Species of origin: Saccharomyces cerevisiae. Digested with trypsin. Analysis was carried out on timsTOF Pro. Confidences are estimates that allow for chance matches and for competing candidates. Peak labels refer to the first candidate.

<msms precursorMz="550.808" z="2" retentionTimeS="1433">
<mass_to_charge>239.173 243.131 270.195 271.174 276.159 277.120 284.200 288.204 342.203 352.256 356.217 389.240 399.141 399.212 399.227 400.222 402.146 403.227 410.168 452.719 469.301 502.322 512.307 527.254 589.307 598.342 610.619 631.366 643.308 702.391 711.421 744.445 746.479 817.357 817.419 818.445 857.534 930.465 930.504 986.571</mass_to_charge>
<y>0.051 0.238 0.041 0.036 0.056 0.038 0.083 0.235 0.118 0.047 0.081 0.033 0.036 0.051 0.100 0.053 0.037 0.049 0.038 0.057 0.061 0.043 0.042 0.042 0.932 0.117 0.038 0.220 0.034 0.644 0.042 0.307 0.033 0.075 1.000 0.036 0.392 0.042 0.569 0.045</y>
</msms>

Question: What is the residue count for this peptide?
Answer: A total of 9 residues.

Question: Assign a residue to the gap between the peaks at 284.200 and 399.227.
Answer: The interval measures 115.027 and matches aspartate (D), residue mass 115.027.

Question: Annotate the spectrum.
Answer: y2-NH3 at 271.174 | b3 at 284.200 | y2 at 288.204 | int(IID) at 342.203 | b4 at 399.227 | y3 at 403.227 | b5 at 512.307 | y4 at 589.307 | y5 at 702.391 | y6 at 817.419 | y7 at 930.504

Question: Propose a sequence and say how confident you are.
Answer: GIIDIWDIR
Estimated confidence: 99%